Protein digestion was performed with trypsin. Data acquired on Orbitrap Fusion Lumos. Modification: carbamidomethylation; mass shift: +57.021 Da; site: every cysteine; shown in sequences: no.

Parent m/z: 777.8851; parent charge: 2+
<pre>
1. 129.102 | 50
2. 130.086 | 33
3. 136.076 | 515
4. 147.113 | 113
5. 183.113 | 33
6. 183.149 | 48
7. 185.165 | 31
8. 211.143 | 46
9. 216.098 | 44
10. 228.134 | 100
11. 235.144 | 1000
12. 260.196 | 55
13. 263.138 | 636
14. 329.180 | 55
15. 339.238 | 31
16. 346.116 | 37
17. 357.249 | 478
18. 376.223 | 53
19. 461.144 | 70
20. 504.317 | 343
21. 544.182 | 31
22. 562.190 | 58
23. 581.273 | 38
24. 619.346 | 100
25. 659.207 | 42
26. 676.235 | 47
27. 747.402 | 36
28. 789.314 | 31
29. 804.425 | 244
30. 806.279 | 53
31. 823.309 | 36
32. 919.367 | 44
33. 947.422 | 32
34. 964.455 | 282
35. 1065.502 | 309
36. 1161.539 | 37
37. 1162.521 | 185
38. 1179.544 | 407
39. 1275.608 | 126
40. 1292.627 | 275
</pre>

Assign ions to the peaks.
y1-H2O 129.10
y1-NH3 130.09
Y immonium 136.08
y1 147.11
PL-CO internal 183.15
PL internal 211.14
NT internal 216.10
IN internal 228.13
a2 235.14
y2 260.20
b2 263.14
INT internal 329.18
y3-H2O 339.24
CGQ internal 346.12
y3 357.25
b3 376.22
CGQD internal 461.14
y4 504.32
y10-H2O²⁺ 581.27
y5 619.35
y6 747.40
y7 804.43
y8-NH3 947.42
y8 964.46
y9 1065.50
y10-H2O 1161.54
y10-NH3 1162.52
y10 1179.54
y11-NH3 1275.61
y11 1292.63

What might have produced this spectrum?
YVINTCGQDFPLK [99%]

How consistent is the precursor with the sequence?
Error +0.5 ppm vs. calculated m/z 777.8847.